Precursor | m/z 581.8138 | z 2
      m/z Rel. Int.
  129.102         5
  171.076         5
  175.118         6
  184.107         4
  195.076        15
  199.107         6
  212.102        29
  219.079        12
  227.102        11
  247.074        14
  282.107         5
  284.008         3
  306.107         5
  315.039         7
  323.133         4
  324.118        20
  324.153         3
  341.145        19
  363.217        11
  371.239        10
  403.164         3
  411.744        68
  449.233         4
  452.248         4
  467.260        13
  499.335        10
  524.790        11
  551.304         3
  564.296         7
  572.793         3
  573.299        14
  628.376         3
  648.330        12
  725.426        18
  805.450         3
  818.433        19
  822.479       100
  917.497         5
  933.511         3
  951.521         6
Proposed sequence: NPEPPEKPVR, 0.99
Chemical formula: C51H83N15O16
Monoisotopic mass: 1161.6142 Da
Explained intensity: 78%
From protein: Bridging integrator 2 (BIN2, Q9UBW5)
Position in protein: 468-477
Protein's organism: Homo sapiens
Order not shown by the fragments: P8-V9
Interpreted peaks:
- 175.12: y1
- 184.11: a2
- 195.08: b2-NH3
- 199.11: int PE-CO
- 212.10: b2
- 227.10: int PE
- 323.13: b3-H2O
- 324.12: b3-NH3
- 324.15: int PEP
- 341.15: b3
- 363.22: y6++
- 371.24: y3
- 411.74: y7++
- 452.25: int PPEK
- 467.26: y8-H2O++
- 499.34: y4
- 524.79: y9++
- 573.30: parent-NH3++
- 628.38: y5
- 725.43: y6
- 805.45: y7-NH3
- 822.48: y7
- 933.51: y8-H2O
- 951.52: y8

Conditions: organism=Homo sapiens. Ion dissociation was performed by HCD.